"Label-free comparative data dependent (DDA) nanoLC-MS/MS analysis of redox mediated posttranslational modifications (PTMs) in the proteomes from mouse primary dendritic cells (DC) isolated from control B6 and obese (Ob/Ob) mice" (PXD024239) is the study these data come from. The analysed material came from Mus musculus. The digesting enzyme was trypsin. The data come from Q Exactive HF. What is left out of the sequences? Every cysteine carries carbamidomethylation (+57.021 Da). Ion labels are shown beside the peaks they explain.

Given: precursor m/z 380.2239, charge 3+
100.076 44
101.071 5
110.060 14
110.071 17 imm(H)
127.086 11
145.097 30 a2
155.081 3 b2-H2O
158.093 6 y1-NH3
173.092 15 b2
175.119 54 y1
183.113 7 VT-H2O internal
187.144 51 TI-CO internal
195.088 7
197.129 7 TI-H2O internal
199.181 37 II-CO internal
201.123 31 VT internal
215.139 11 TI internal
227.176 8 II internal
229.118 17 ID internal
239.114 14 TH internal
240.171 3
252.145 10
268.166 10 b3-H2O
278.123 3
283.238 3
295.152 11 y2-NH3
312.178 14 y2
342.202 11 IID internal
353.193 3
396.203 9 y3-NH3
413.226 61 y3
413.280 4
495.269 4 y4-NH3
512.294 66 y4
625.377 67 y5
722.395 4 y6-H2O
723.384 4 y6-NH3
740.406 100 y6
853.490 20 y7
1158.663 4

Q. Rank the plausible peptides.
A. ATIIDIVTHR, confident, 99%

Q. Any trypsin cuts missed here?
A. Zero.